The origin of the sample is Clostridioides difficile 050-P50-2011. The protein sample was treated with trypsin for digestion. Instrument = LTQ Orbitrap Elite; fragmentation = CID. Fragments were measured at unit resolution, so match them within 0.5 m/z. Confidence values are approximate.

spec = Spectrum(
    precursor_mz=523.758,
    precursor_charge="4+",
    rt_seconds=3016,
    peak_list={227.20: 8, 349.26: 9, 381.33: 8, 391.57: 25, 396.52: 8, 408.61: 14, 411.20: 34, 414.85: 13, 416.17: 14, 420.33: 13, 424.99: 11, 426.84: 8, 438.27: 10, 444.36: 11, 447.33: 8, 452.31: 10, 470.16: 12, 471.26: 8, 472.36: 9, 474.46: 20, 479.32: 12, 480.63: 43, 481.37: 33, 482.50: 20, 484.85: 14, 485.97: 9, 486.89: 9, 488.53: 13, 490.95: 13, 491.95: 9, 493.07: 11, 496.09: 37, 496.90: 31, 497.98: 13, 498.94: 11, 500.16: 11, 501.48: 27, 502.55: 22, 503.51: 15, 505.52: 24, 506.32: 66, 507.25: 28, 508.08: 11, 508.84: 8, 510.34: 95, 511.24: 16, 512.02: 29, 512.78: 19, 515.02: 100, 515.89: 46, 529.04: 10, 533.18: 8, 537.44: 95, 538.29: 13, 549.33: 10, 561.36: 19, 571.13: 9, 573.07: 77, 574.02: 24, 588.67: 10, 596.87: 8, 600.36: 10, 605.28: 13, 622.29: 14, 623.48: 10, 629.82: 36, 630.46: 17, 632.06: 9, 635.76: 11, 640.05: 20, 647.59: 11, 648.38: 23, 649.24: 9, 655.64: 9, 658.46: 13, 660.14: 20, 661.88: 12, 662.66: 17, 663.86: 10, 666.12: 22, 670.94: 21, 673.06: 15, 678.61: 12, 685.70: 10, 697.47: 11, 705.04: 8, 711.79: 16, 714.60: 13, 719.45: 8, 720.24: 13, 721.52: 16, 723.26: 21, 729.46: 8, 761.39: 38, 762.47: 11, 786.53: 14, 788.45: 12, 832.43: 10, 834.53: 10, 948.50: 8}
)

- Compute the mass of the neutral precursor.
  2091.003 Da, calculated as (m/z − 1.00728) × 4.

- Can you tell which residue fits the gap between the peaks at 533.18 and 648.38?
  Gap: 115.20 | Match: aspartate (D) | Residue mass: 115.03

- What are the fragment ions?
  480.63 (y9++), 510.34 (b9++), 533.18 (b5+), 537.44 (y10++), 573.07 (y11++), 629.82 (y12++), 648.38 (b6+), 649.24 (b6+ M+1), 948.50 (b8+)

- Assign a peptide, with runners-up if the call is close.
  NM[+15.9949]ASIDWNALNADAEGKKK
Estimated confidence: confident

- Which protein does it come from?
  Polysaccharide deacetylase (pdaA_6, A0AB74R4C1), residues 221 to 239; the same sequence is also encoded elsewhere (other genes: 3).